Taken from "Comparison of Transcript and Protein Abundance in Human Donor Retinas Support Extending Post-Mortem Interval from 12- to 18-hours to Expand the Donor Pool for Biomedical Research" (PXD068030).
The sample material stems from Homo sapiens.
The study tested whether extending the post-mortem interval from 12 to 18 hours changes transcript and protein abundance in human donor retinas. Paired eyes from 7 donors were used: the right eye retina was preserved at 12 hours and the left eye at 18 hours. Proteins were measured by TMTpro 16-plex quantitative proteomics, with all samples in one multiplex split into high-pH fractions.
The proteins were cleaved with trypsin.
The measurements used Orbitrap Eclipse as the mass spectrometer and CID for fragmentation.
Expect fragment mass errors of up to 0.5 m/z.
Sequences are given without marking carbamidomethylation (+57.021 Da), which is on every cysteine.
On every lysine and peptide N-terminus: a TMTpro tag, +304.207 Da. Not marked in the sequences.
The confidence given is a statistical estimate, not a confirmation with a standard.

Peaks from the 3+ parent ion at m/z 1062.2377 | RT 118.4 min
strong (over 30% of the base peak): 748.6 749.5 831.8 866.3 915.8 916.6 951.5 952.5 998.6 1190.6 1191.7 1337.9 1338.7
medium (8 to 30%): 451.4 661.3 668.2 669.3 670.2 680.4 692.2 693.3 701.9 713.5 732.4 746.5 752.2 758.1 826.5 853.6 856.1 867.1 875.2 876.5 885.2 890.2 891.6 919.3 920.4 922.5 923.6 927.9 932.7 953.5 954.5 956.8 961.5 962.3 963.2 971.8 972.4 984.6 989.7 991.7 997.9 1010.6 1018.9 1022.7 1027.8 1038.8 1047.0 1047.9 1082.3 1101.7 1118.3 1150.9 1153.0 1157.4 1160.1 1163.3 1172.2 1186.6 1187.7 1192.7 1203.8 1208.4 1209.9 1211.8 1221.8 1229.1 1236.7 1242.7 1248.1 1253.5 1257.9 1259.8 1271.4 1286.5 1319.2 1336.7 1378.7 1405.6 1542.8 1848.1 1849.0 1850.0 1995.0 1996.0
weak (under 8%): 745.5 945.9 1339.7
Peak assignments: 668.2 is y6, 951.5 is y8 +PW, 1022.7 is y9 +A, 1190.6 is y11 +PA, 1337.9 is y12 +F, 669.3 is y12(2+), 1319.2 is y24(2+), 661.3 is b4, 748.6 is b5 +S, 1186.6 is b9, 831.8 is b13(2+), 875.2 is b14(2+) +S, 1848.1 is b15 +V, 1995.0 is b16 +F, 1082.3 is b18(2+) +PA, 866.3 is b14-H2O(2+), 915.8 is b15-H2O(2+), 1157.4 is b20-H2O(2+), 952.5 is y8+i, 1187.7 is b9+i, 1338.7 is y12+i, 1849.0 is b15+i, 1996.0 is b16+i
Hits:
- DGALSPVELQSLFSVFPAAPWGPELPR: probable
PTMs: only the fixed ones | Formula: C143[13C]7H227N33[15N]2O41 | Calculated monoisotopic mass: 3183.6929 Da | Matched intensity: 37% | Cleavages seen: 11 of 26 | Species: Homo sapiens